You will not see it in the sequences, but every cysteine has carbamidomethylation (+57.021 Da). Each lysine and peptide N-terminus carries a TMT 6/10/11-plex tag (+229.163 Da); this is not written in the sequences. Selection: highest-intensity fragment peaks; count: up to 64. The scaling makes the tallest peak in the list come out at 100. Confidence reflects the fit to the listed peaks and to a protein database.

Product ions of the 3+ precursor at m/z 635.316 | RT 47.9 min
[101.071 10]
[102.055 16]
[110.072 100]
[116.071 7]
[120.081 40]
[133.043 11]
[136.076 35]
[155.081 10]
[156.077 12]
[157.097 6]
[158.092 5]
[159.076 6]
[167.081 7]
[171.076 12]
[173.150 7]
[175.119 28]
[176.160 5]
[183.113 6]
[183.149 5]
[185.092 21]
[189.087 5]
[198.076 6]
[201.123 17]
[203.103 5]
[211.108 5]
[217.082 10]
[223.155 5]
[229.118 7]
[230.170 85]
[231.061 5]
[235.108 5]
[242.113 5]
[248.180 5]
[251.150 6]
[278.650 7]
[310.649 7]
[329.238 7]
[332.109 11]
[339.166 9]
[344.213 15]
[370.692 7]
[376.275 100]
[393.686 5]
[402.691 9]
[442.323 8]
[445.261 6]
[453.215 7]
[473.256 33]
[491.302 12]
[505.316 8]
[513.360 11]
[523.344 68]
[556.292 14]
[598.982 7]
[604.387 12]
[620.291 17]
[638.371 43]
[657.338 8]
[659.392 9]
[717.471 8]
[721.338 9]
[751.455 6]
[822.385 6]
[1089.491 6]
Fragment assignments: 376.28 -> y1 +K | 523.34 -> y2 +F | 638.37 -> y3 +D | 751.46 -> y4 +L | 344.21 -> b1 +N | 473.26 -> b2 +E | 620.29 -> b3 +M[Oxidation] | 721.34 -> b4 +T | 822.39 -> b5 +T | 556.29 -> b3-CH4SO | 657.34 -> b4-CH4SO | 1089.49 -> b8-CH4SO | 445.26 -> a2 | 332.11 -> internal TDD | 102.06 -> immonium E | 120.08 -> immonium F | 230.17 -> tag ion
Rank 1: NEM[Oxidation]TTTDDLDFK
ID confidence: confident
Formula: C75[13C]8H132N16[15N]2O30S | Monoisotopic mass: 1902.9287 Da | Intensity explained: 48% | Backbone bonds with an ion: 9 of 11 | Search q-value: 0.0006 | Species: Homo sapiens | Neutral mass: 1902.926 Da

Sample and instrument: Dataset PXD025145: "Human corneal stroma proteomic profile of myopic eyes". Organism of origin: Homo sapiens. Sample details: run type: fraction series; material: corneal stroma tissue (surgical lenticule); clinical group: myopia; tmt channels: low myopia (3 pools) and high myopia (3 pools); fraction: fraction 2. Cleaved with trypsin. Mass spectrometer Q Exactive, fragmentation HCD.